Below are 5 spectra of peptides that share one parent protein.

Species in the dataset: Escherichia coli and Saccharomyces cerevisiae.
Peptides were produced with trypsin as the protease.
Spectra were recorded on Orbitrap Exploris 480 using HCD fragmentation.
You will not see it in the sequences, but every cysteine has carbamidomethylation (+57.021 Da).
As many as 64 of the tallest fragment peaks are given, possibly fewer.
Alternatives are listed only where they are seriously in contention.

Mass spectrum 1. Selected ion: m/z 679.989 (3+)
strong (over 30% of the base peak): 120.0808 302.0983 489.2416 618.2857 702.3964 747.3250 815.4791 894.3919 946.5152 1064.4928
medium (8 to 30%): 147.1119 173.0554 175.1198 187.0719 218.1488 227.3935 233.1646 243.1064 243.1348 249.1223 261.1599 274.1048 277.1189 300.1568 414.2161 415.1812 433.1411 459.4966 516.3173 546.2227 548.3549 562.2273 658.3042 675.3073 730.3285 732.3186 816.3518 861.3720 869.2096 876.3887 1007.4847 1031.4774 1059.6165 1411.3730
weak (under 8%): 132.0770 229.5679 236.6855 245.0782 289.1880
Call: NQGDFIGELGLFEEGQER
Reliability: 99%
Annotation:
  120.08 F immonium
  173.06 int(GD)
  175.12 y1
  187.07 int(GE)
  233.16 int(FI-CO)
  243.11 b2
  243.13 int(EL)
  249.12 int(FE-CO)
  261.16 int(FI)
  277.12 int(FE)
  300.16 int(IGE)
  414.22 y3-H2O
  489.24 y4
  562.23 b5
  618.29 y5
  675.31 b6
  732.32 b7
  747.33 y6
  861.37 b8
  876.39 y7-H2O
  894.39 y7
  1007.48 y8
  1031.48 b10
  1064.49 y9

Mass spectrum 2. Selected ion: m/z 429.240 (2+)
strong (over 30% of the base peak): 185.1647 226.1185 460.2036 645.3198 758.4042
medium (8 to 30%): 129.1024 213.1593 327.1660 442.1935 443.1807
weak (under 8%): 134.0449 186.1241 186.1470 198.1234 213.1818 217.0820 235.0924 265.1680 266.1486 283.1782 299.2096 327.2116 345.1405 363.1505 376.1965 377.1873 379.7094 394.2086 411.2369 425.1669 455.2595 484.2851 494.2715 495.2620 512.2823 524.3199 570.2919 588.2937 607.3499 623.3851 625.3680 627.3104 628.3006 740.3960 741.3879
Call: VLGKPQTD
Reliability: 99%
Annotation:
  134.04 y1
  185.16 a2
  186.12 int(GK)
  198.12 int(PQ-CO)
  213.16 b2
  217.08 y2-H2O
  226.12 int(PQ)
  235.09 y2
  283.18 int(GKP)
  299.21 int(LGK)
  327.17 int(PQT)
  345.14 y3-H2O
  363.15 y3
  379.71 y7^2+
  411.24 int(GKPQ)
  442.19 y4-H2O
  443.18 y4-NH3
  455.26 int(KPQT)
  460.20 y4
  570.29 y5-H2O
  588.29 y5
  623.39 b6
  627.31 y6-H2O
  645.32 y6
  740.40 y7-H2O
  758.40 y7

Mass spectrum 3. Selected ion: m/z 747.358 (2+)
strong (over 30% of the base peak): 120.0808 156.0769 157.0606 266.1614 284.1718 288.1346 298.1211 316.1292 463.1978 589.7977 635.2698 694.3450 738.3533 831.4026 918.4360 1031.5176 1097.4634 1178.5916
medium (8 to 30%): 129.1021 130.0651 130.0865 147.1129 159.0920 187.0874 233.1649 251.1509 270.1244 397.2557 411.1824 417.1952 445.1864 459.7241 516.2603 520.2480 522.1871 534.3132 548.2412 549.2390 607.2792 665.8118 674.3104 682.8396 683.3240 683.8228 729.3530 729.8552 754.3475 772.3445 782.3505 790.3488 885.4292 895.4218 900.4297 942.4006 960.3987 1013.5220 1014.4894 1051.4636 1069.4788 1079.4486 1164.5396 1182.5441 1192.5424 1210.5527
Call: EWFLSHCHIHK
Reliability: 99%
Annotation:
  120.08 F immonium
  129.10 y1-H2O
  130.09 y1-NH3
  147.11 y1
  159.09 W immonium
  251.15 int(HI)
  266.16 y2-H2O
  284.17 y2
  288.13 a2
  298.12 b2-H2O
  316.13 b2
  397.26 y3
  411.18 int(CHI)
  445.19 b3-H2O
  459.72 y7^2+
  463.20 b3
  516.26 y8^2+
  522.19 int(SHCH)
  534.31 y4
  548.24 int(HCHI)
  549.24 b8^2+
  589.80 y9^2+
  674.31 b10^2+
  682.84 y10^2+
  694.35 y5
  738.35 precursor-H2O^2+
  831.40 y6
  900.43 y7-H2O
  918.44 y7
  942.40 b7-H2O
  960.40 b7
  1013.52 y8-H2O
  1014.49 y8-NH3
  1031.52 y8
  1079.45 b8-H2O
  1097.46 b8
  1178.59 y9
  1182.54 a9
  1192.54 b9-H2O
  1210.55 b9

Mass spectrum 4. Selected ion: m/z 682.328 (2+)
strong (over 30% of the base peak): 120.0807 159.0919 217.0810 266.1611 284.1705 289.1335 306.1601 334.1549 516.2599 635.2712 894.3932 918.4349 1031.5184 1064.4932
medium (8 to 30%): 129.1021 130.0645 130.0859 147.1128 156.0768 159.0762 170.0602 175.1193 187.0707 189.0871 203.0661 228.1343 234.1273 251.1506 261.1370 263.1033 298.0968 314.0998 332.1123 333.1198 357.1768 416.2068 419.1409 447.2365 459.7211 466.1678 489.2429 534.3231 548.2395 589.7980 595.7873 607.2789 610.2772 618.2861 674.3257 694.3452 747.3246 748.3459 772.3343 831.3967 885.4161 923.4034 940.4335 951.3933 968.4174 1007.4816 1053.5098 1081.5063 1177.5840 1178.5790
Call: GELGLFEEGQER
Reliability: 99%
Annotation:
  120.08 F immonium
  159.08 a2
  175.12 y1
  187.07 b2
  357.18 b4
  489.24 y4
  618.29 y5
  747.32 y6
  894.39 y7
  1007.48 y8
  1064.49 y9
  1177.58 y10

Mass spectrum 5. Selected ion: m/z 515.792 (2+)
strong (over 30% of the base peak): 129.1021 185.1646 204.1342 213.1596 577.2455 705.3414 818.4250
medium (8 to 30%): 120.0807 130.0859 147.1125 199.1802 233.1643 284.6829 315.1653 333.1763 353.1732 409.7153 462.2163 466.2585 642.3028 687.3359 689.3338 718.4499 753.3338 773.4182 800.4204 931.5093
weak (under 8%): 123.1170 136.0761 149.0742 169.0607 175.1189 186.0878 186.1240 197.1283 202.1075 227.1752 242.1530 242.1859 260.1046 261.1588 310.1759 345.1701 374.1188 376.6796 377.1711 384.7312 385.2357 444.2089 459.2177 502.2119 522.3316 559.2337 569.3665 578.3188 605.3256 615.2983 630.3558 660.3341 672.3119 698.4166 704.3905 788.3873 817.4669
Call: VLIKDEEGK
Reliability: 99%
Annotation:
  129.10 y1-H2O
  130.09 y1-NH3
  147.11 y1
  185.16 a2
  186.12 y2-H2O
  199.18 int(LI-CO)
  204.13 y2
  213.16 b2
  227.18 int(LI)
  242.19 int(IK)
  315.17 y3-H2O
  333.18 y3
  353.17 y6^2+
  374.12 int(DEE)
  409.72 y7^2+
  444.21 y4-H2O
  462.22 y4
  466.26 y8^2+
  502.21 int(KDEE)
  559.23 y5-H2O
  569.37 b5
  577.25 y5
  687.34 y6-H2O
  705.34 y6
  800.42 y7-H2O
  818.43 y7
  931.51 y8

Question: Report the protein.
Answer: cAMP-activated global transcriptional regulator CRP (crp, P0ACK0, Escherichia coli).

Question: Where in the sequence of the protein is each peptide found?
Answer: VLGKPQTD (2-9), EWFLSHCHIHK (13-23), VLIKDEEGK (50-58), NQGDFIGELGLFEEGQER (66-83), GELGLFEEGQER (72-83).

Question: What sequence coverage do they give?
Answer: Covered: 46 of 210 residues = 22%.